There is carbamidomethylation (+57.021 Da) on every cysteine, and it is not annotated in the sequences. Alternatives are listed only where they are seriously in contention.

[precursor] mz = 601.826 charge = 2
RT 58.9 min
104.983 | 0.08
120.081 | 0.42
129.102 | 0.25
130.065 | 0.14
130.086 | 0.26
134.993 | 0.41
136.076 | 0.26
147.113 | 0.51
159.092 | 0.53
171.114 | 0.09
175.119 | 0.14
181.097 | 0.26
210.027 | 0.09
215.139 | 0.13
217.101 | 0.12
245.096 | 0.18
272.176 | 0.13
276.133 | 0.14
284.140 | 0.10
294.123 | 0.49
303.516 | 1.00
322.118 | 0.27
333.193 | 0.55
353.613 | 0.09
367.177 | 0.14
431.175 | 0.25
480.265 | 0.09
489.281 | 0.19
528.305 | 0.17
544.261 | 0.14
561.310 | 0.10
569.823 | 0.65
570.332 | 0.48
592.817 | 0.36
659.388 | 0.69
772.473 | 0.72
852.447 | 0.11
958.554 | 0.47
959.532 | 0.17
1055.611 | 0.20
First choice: M(+15.99)PWLGLGVWK
Match probability: 99%
Lower-ranked matches: none
PTMs: oxidation on M1; Chemical formula: C59H87N13O12S; Calculated monoisotopic mass: 1201.6318 Da; Explained intensity: 61%; Bond coverage: 7 of 9; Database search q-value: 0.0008; Protein match: Aldo/keto reductase (KB449_10050, A0ABT6TF31); Protein positions: 17-26
Fragment annotation:
* 129.102 = y1-H2O
* 130.086 = y1-NH3
* 147.113 = y1
* 159.092 = immonium W
* 171.114 = internal-LG
* 181.097 = b2-CH4SO
* 217.101 = a2
* 245.096 = b2
* 284.140 = internal-PW
* 333.193 = y2
* 367.177 = b3-CH4SO
* 431.175 = b3
* 480.265 = b4-CH4SO
* 489.281 = y4
* 528.305 = y9 2+
* 544.261 = b4
* 569.823 = parent-CH4SO 2+
* 592.817 = parent-H2O 2+
* 659.388 = y6
* 772.473 = y7
* 852.447 = b8-H2O
* 958.554 = y8
* 1055.611 = y9

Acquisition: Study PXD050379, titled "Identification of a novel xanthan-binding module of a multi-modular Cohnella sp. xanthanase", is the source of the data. The sample is from Cohnella sp. Sample details: strain: 56 VKM B-36720; genome: JAZDQE000000000; material: culture supernatant (secretome); extract: in-gel tryptic digest. The peptides come from proteins digested with trypsin. How were the spectra acquired? On Q Exactive HF, using HCD.